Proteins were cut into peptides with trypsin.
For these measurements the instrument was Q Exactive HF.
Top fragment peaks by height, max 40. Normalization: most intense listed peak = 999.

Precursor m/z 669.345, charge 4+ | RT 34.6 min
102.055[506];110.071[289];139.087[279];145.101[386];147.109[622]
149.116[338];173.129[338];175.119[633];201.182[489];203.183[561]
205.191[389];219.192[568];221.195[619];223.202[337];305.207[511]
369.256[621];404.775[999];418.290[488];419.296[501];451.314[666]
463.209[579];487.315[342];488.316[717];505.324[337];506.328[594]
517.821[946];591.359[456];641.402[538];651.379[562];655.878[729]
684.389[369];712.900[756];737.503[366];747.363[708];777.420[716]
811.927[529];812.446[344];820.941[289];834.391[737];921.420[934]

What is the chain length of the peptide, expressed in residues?
Length: 19 residues.

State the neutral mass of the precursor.
Subtract 1.00728 from the m/z and multiply the result by 4: 2673.351 Da.

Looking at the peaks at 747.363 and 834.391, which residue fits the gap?
For a gap of 87.028, the match is serine (S), with residue mass 87.032.

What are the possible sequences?
(+304.21)-K(+304.21)APEFEGGESLSSGNLC(+57.02)QR, confident

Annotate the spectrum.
{"102.055": "imm. E", "175.119": "y(1)", "369.256": "b(1)²⁺", "404.775": "b(2)²⁺", "463.209": "y(3)", "517.821": "b(4)²⁺", "591.359": "b(5)²⁺", "655.878": "b(6)²⁺", "684.389": "b(7)²⁺", "712.900": "b(8)²⁺", "737.503": "b(1)", "747.363": "y(6)", "777.420": "b(9)²⁺", "811.927": "b(10)-H2O²⁺", "820.941": "b(10)²⁺", "834.391": "y(7)", "921.420": "y(8)"}

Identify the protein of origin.
Serine/threonine-protein kinase SIK3 (A0A8C2XYI5), residues 369 to 387; the same sequence is also encoded elsewhere (other genes: 2).

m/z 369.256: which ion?
The identity of the m/z 369.256 peak is b(1)²⁺: the first residue (K), charge 2+.